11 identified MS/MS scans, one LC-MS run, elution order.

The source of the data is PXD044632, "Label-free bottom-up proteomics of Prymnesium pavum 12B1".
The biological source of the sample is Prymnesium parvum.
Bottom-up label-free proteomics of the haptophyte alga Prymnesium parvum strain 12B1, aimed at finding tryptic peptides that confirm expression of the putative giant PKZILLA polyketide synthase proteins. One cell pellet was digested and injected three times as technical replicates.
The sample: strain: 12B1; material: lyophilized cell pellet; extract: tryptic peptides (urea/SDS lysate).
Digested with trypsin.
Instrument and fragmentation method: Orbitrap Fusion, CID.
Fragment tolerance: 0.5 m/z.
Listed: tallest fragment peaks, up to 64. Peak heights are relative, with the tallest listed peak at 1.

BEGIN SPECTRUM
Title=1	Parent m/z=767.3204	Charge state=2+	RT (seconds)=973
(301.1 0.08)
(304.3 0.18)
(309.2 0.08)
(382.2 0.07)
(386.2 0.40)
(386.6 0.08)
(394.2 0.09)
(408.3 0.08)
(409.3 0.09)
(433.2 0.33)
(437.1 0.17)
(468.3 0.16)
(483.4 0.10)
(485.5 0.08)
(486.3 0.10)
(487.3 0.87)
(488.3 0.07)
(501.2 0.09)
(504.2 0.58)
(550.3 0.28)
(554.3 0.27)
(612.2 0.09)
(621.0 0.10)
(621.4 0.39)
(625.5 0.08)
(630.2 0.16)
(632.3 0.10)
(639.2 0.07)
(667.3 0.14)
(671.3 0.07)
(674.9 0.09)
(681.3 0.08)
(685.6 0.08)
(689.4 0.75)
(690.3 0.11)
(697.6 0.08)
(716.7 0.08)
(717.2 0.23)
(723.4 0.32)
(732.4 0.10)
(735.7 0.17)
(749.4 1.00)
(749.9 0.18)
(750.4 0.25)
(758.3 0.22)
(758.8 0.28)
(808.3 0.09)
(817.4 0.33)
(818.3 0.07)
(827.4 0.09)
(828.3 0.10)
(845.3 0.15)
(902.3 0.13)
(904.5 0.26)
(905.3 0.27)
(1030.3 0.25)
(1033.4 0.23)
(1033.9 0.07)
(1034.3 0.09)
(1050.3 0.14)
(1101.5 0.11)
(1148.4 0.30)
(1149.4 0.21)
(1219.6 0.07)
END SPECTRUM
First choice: GGEAADESQGQAEER
Confidence: high
Backbone bonds with an ion: 10 of 14
Annotated peaks: 304.3 is y2, 433.2 is y3, 504.2 is y4, 632.3 is y5, 689.4 is y6, 817.4 is y7, 409.3 is y7^2+, 904.5 is y8, 1033.4 is y9, 1148.4 is y10, 1219.6 is y11, 386.2 is b5, 501.2 is b6, 630.2 is b7, 717.2 is b8, 845.3 is b9, 902.3 is b10, 1030.3 is b11, 1101.5 is b12, 671.3 is y6-H2O, 612.2 is b7-H2O, 827.4 is b9-H2O, 828.3 is b9-NH3, 758.3 is parent-H2O^2+, 690.3 is y6 iso1, 818.3 is y7 iso1, 1149.4 is y10 iso1

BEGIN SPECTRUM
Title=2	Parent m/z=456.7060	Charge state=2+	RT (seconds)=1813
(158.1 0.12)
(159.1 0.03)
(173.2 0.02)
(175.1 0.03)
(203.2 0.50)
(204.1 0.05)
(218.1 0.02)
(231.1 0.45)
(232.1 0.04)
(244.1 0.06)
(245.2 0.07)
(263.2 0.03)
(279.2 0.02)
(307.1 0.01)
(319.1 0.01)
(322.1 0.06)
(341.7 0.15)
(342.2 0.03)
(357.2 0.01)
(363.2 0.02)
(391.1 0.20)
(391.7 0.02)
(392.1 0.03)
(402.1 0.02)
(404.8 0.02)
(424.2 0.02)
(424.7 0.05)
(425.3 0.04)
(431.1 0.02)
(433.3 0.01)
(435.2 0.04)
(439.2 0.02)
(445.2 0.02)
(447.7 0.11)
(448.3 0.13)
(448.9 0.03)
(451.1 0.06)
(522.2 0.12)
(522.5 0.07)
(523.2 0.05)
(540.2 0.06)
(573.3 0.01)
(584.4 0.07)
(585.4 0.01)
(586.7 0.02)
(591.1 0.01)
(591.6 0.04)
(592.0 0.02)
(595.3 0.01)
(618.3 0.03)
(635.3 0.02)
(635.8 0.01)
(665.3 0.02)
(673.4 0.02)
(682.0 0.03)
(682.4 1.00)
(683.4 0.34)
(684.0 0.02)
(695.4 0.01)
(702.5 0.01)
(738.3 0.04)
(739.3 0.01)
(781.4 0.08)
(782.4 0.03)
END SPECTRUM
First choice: MVC(cam)SLM(ox)R
Confidence: high
Backbone bonds with an ion: 6 of 6
Annotated peaks: 175.1 is y1, 322.1 is y2, 435.2 is y3, 522.2 is y4, 682.4 is y5, 341.7 is y5^2+, 781.4 is y6, 231.1 is b2, 391.1 is b3, 738.3 is b6, 158.1 is y1-NH3, 203.2 is a2, 447.7 is parent-H2O^2+, 683.4 is y5 iso1, 739.3 is b6 iso1, 782.4 is y6 iso1

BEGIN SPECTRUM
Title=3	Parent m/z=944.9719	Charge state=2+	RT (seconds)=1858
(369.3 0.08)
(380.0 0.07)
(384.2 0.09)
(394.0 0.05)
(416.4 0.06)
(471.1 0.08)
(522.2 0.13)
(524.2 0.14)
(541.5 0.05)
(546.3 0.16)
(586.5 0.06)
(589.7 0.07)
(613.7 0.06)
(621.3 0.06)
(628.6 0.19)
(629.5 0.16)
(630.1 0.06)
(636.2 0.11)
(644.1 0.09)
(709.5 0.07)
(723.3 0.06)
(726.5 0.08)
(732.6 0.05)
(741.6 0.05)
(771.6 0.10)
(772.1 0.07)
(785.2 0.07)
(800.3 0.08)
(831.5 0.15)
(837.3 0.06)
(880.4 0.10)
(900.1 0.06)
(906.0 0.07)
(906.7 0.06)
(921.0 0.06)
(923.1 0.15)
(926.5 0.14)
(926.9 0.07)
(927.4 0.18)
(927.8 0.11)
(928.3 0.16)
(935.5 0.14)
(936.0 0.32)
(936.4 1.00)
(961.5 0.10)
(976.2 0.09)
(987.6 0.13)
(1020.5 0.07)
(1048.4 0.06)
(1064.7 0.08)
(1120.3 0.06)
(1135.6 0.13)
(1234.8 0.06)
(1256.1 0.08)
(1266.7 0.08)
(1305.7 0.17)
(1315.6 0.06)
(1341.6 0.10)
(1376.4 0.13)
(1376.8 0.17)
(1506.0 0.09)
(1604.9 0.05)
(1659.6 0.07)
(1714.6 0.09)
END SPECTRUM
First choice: QRVEAGLSSPQNTTASSR
Confidence: fairly high
Backbone bonds with an ion: 8 of 17
Annotated peaks: 961.5 is y9, 1048.4 is y10, 1135.6 is y11, 1305.7 is y13, 1376.8 is y14, 1604.9 is y16, 384.2 is b3, 1714.6 is b17, 726.5 is a7, 936.4 is parent-H2O^2+

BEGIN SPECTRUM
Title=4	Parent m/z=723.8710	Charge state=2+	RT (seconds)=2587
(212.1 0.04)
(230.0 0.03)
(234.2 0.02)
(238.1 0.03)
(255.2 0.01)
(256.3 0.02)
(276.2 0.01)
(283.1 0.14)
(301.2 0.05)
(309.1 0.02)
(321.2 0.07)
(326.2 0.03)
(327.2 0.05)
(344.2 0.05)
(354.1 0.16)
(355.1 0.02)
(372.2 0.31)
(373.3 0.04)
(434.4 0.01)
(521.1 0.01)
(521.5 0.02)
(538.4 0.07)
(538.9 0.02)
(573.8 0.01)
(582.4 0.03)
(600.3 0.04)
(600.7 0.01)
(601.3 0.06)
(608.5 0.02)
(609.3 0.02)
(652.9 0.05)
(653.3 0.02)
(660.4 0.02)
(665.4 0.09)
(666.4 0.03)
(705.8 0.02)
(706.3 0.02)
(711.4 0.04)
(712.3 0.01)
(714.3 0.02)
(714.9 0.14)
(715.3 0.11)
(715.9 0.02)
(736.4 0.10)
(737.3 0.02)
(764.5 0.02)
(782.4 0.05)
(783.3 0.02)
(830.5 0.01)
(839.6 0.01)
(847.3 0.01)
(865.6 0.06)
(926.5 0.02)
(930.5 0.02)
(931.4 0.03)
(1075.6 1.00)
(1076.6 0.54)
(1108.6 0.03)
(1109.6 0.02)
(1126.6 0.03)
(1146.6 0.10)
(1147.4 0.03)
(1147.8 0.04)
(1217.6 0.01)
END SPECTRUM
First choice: AASAAPIEAGSSISSK
Confidence: high
Backbone bonds with an ion: 10 of 15
Annotated peaks: 234.2 is y2, 321.2 is y3, 665.4 is y7, 736.4 is y8, 865.6 is y9, 1075.6 is y11, 538.4 is y11^2+, 1146.6 is y12, 609.3 is y13^2+, 652.9 is y14^2+, 230.0 is b3, 301.2 is b4, 372.2 is b5, 582.4 is b7, 711.4 is b8, 782.4 is b9, 926.5 is b11, 1126.6 is b13, 212.1 is b3-H2O, 283.1 is b4-H2O, 354.1 is b5-H2O, 764.5 is b9-H2O, 1108.6 is b13-H2O, 344.2 is a5, 714.9 is parent-H2O^2+, 355.1 is b5-H2O iso1, 373.3 is b5 iso1, 666.4 is y7 iso1, 712.3 is b8 iso1, 737.3 is y8 iso1, 783.3 is b9 iso1, 1076.6 is y11 iso1, 1109.6 is b13-H2O iso1

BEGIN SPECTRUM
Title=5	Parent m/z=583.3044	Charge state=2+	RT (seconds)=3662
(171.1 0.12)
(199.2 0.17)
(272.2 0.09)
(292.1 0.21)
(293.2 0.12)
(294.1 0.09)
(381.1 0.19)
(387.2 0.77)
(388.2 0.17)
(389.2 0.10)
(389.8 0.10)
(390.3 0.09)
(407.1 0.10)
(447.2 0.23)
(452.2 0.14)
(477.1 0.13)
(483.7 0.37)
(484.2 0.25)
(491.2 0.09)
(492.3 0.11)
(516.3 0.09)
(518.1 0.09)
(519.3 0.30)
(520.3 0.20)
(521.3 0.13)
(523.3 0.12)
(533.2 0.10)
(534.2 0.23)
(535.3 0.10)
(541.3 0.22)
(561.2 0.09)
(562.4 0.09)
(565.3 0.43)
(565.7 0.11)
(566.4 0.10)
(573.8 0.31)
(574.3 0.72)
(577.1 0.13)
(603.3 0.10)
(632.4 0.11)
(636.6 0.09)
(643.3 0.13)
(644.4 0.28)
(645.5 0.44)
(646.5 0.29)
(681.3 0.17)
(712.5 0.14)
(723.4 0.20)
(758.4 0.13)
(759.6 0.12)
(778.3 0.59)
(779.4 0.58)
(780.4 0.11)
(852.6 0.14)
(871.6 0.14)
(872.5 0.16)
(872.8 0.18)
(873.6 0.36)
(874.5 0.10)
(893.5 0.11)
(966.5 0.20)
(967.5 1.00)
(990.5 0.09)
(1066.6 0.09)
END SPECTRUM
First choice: VVDESLAAYAK
Confidence: high
Backbone bonds with an ion: 7 of 10
Annotated peaks: 381.1 is y3, 452.2 is y4, 523.3 is y5, 723.4 is y7, 852.6 is y8, 967.5 is y9, 484.2 is y9^2+, 1066.6 is y10, 199.2 is b2, 643.3 is b6, 171.1 is a2, 574.3 is parent-H2O^2+

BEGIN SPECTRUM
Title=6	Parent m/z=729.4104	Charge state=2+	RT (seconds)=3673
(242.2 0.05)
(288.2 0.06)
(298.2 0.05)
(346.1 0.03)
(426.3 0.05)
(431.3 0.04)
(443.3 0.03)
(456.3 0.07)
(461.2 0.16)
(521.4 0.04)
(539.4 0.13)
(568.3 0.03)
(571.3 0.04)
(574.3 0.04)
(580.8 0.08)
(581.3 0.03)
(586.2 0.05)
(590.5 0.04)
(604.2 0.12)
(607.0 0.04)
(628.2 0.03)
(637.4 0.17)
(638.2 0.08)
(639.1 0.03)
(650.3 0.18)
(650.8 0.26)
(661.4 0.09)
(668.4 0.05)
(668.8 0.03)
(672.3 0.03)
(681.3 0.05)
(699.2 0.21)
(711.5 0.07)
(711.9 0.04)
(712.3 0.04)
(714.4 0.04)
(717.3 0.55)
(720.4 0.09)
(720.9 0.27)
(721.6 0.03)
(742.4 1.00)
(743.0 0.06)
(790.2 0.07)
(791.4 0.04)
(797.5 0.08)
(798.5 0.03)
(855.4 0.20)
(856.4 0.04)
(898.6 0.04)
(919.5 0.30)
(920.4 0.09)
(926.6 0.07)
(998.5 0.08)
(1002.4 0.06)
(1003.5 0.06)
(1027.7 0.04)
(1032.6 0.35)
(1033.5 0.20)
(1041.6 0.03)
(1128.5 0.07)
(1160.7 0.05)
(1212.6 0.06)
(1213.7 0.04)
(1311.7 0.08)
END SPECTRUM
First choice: LALKLEETENAVK
Confidence: high
Backbone bonds with an ion: 10 of 12
Annotated peaks: 431.3 is y4, 661.4 is y6, 919.5 is y8, 1032.6 is y9, 1160.7 is y10, 580.8 is y10^2+, 637.4 is y11^2+, 298.2 is b3, 426.3 is b4, 539.4 is b5, 668.4 is b6, 797.5 is b7, 898.6 is b8, 1027.7 is b9, 1212.6 is b11, 1311.7 is b12, 521.4 is b5-H2O, 650.3 is b6-H2O, 720.4 is parent-H2O^2+, 798.5 is b7 iso1, 920.4 is y8 iso1, 1033.5 is y9 iso1, 1213.7 is b11 iso1

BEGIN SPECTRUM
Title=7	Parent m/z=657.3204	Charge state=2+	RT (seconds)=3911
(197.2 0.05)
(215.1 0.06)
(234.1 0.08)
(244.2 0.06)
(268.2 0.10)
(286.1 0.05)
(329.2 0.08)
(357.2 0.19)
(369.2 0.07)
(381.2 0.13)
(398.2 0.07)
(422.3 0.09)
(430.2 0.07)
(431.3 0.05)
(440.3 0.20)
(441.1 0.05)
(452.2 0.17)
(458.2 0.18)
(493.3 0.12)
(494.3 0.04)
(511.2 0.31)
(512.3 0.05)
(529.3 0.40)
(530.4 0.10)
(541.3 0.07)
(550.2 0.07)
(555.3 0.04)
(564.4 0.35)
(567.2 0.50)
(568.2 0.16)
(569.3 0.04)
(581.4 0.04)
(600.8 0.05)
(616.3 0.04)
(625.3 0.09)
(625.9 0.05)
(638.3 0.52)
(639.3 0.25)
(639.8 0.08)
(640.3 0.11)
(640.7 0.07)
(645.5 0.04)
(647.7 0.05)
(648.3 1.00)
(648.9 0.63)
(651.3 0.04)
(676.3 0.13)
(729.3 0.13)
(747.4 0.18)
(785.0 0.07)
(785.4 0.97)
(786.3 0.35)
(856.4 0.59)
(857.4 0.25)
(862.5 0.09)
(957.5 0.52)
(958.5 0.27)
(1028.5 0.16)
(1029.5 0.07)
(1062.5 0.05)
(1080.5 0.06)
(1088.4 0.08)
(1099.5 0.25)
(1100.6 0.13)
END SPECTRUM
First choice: LTAATAFADAM(ox)SK
Confidence: high
Backbone bonds with an ion: 11 of 12
Annotated peaks: 234.1 is y2, 381.2 is y3, 452.2 is y4, 567.2 is y5, 638.3 is y6, 785.4 is y7, 856.4 is y8, 957.5 is y9, 1028.5 is y10, 1099.5 is y11, 600.8 is y12^2+, 215.1 is b2, 286.1 is b3, 357.2 is b4, 458.2 is b5, 529.3 is b6, 676.3 is b7, 747.4 is b8, 862.5 is b9, 1080.5 is b11, 197.2 is b2-H2O, 268.2 is b3-H2O, 440.3 is b5-H2O, 511.2 is b6-H2O, 729.3 is b8-H2O, 1062.5 is b11-H2O, 329.2 is a4, 648.3 is parent-H2O^2+, 441.1 is b5-H2O iso1, 530.4 is b6 iso1, 568.2 is y5 iso1, 639.3 is y6 iso1, 786.3 is y7 iso1, 857.4 is y8 iso1, 958.5 is y9 iso1, 1029.5 is y10 iso1, 1100.6 is y11 iso1

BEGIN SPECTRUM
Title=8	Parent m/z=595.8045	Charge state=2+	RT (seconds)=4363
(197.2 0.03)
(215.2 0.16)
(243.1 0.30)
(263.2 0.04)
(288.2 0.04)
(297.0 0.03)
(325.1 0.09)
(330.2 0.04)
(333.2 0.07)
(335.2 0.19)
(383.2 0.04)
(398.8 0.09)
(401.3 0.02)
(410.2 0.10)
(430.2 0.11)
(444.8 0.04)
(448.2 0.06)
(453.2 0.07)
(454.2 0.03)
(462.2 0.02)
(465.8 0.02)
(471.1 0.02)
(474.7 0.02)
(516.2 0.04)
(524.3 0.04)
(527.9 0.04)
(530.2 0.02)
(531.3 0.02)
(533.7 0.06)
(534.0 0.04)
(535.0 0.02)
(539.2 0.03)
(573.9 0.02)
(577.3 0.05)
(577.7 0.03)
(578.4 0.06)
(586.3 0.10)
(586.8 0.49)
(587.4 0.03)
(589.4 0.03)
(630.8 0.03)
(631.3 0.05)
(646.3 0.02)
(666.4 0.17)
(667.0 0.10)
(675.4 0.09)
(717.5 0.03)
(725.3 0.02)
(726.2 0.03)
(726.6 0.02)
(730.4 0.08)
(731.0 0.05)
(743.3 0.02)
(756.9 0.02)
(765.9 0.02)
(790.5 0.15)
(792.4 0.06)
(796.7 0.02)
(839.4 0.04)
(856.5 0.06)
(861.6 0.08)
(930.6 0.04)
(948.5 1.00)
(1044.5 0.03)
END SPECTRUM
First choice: LESADNLIGMK
Confidence: high
Backbone bonds with an ion: 7 of 10
Annotated peaks: 335.2 is y3, 448.2 is y4, 675.4 is y6, 790.5 is y7, 861.6 is y8, 948.5 is y9, 243.1 is b2, 330.2 is b3, 401.3 is b4, 516.2 is b5, 743.3 is b7, 856.5 is b8, 1044.5 is b10, 430.2 is y4-H2O, 930.6 is y9-H2O, 383.2 is b4-H2O, 725.3 is b7-H2O, 839.4 is b8-NH3, 215.2 is a2, 586.8 is parent-H2O^2+

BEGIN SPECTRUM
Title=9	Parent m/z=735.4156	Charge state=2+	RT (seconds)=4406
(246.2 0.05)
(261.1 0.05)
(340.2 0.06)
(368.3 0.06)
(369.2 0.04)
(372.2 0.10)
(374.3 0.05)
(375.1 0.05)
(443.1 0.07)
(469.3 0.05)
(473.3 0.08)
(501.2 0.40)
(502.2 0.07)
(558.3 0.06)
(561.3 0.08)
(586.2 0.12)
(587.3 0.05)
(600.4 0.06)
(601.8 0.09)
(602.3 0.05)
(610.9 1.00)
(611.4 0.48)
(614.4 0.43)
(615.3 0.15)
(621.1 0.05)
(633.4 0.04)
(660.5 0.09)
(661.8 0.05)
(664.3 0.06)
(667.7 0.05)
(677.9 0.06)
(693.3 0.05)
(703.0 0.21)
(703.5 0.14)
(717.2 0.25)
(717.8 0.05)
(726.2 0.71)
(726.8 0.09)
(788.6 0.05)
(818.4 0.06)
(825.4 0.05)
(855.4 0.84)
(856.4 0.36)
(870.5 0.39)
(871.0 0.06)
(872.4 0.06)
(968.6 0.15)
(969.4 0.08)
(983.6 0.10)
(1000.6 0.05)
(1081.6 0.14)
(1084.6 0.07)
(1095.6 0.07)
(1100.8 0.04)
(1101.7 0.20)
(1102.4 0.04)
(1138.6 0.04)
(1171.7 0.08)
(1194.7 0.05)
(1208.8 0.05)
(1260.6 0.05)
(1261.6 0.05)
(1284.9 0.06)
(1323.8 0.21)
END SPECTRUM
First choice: GQLSTLPLRDLEK
Confidence: high
Backbone bonds with an ion: 9 of 12
Annotated peaks: 660.5 is y5, 870.5 is y7, 983.6 is y8, 1084.6 is y9, 1171.7 is y10, 586.2 is y10^2+, 1284.9 is y11, 600.4 is b6, 1081.6 is b10, 1194.7 is b11, 1323.8 is b12, 372.2 is y3-NH3, 368.3 is b4-H2O, 469.3 is b5-H2O, 726.2 is parent-H2O^2+

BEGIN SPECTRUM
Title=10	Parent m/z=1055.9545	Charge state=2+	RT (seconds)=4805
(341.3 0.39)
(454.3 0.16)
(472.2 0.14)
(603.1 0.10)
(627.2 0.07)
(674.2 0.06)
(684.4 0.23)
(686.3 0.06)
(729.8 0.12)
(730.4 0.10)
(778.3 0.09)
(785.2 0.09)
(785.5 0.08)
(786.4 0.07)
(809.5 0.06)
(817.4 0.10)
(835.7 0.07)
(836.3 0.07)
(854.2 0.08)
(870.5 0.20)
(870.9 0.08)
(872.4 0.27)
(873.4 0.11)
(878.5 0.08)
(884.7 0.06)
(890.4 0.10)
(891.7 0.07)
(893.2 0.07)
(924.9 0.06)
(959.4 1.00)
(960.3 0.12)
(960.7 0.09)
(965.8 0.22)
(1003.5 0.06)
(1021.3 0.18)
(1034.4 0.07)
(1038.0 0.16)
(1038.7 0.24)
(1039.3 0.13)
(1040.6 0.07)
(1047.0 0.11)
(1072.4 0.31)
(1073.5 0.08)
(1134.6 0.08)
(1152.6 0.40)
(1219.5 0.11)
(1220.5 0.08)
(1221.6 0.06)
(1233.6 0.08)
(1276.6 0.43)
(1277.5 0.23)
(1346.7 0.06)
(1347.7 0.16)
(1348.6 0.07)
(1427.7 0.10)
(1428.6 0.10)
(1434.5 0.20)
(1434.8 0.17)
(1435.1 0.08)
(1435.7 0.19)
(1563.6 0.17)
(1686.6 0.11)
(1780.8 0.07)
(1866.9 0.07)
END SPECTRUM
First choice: LMSSEESAGFISSTGSDKDY
Confidence: high
Backbone bonds with an ion: 14 of 19
Annotated peaks: 627.2 is y5, 684.4 is y6, 785.2 is y7, 872.4 is y8, 959.4 is y9, 1072.4 is y10, 1219.5 is y11, 1276.6 is y12, 1347.7 is y13, 674.2 is y13^2+, 1434.8 is y14, 1563.6 is y15, 890.4 is y17^2+, 1866.9 is y18, 1152.6 is b11, 1427.7 is b14, 1686.6 is b17, 924.9 is y18-H2O^2+, 817.4 is b8-H2O, 1134.6 is b11-H2O, 1047.0 is parent-H2O^2+, 873.4 is y8 iso1, 960.3 is y9 iso1, 1073.5 is y10 iso1, 1220.5 is y11 iso1, 1277.5 is y12 iso1, 1348.6 is y13 iso1, 1428.6 is b14 iso1

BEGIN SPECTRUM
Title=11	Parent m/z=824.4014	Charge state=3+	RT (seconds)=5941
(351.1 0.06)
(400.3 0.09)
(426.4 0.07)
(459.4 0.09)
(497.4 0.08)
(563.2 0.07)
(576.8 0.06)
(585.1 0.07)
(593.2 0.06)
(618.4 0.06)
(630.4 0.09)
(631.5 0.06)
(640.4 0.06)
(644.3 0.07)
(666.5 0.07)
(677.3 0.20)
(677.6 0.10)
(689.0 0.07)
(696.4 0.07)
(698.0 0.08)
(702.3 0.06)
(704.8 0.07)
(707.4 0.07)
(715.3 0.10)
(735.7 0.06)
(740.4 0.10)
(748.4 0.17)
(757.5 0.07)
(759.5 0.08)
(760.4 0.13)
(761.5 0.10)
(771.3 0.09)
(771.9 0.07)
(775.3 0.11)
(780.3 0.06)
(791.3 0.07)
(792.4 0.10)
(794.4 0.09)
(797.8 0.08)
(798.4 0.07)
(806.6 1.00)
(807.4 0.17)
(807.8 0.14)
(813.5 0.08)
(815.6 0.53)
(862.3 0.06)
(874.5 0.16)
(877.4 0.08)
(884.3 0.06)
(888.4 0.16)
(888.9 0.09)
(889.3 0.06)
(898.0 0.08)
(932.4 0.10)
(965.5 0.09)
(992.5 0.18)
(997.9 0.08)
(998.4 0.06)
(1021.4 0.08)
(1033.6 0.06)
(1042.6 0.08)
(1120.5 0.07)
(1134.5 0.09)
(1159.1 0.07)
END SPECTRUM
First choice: EAPAIVDRLEEQGADEASMAIQK
Confidence: high
Backbone bonds with an ion: 10 of 22
Annotated peaks: 459.4 is y4, 677.3 is y6, 748.4 is y7, 877.4 is y8, 992.5 is y9, 1120.5 is y11, 888.4 is y16^2+, 696.4 is b7, 965.5 is b9, 704.8 is b13^2+, 740.4 is b14^2+, 797.8 is b15^2+, 898.0 is b17^2+, 1042.6 is b20^2+, 351.1 is b4-H2O, 563.2 is b6-H2O